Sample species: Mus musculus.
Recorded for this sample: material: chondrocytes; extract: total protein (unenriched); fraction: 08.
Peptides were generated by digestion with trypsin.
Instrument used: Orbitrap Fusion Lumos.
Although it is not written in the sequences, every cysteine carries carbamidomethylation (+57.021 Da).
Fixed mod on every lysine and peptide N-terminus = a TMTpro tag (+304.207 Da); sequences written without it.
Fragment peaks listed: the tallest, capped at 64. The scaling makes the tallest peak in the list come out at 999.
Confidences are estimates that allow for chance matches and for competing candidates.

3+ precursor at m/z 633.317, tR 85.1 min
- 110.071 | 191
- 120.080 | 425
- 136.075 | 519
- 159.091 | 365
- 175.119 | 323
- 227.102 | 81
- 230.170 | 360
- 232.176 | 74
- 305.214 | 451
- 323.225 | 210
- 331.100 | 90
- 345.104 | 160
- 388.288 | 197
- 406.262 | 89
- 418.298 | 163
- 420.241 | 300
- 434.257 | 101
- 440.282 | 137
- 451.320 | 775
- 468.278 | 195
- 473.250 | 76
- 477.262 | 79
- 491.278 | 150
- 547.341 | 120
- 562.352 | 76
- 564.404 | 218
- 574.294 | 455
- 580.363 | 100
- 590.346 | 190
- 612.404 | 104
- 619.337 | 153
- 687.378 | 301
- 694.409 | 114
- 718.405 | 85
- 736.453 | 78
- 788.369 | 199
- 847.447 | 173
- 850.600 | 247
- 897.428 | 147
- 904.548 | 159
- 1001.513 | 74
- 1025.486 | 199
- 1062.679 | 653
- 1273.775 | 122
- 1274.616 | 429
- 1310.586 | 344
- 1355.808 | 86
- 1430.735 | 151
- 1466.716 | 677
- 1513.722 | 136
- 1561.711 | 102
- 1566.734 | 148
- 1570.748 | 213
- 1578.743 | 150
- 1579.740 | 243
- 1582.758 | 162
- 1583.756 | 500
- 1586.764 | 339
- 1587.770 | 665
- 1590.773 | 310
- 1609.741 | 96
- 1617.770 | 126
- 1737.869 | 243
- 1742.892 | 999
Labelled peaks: 136.075 Imm-Y, 159.091 Imm-W, 175.119 y1, 305.214 cleaved tag, 420.241 b1, 491.278 b2, 574.294 y5, 619.337 b3, 687.378 y6, 897.428 b5, 1001.513 y8, 1025.486 b6, 1590.773 b11-H2O
Candidates: {"N(deam)AQDYQWIGLNDR": 0.99}
Modifications: deamidation on N1; Theoretical neutral mass: 1896.9291 Da; Bonds covered: 8 of 12; Protein: Aggrecan core protein (Acan, Q61282); Organism: Mus musculus; Residues the ladder does not order: D4-Y5, G9-D12